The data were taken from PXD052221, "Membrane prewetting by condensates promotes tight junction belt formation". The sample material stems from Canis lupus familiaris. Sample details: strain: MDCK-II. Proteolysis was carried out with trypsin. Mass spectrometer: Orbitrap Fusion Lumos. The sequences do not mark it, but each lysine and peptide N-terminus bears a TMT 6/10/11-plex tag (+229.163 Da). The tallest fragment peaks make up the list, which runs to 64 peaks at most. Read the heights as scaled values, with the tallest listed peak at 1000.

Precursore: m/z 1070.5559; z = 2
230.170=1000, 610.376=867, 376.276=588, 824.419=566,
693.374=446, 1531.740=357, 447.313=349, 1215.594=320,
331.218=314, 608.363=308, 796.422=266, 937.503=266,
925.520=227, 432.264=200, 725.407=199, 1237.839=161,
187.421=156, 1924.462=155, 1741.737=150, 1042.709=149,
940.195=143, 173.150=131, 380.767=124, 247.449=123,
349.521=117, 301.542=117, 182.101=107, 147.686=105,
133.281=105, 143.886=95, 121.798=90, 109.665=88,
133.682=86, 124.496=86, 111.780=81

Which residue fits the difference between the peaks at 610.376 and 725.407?
The gap comes to 115.031. The residue that fits is aspartate (D), residue mass 115.027.

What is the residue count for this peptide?
15 residues.

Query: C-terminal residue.
Lysine, written K.

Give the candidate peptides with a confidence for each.
1. TTGFGMIYDSLDYAK - confident, 99%

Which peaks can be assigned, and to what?
230.170 (intact tag), 331.218 (b(1)), 376.276 (y(1)), 432.264 (b(2)), 447.313 (y(2)), 610.376 (y(3)), 693.374 (b(5)), 725.407 (y(4)), 796.422 (a(6)), 824.419 (b(6)), 925.520 (y(6)), 937.503 (b(7)), 1215.594 (b(9))

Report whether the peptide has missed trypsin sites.
None.

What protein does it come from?
40S ribosomal protein S24 (A0A8C0TI69), residues 43 to 57; it is shared, with other genes numbering 5.

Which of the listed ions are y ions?
y1, y2, y3, y4 and y6.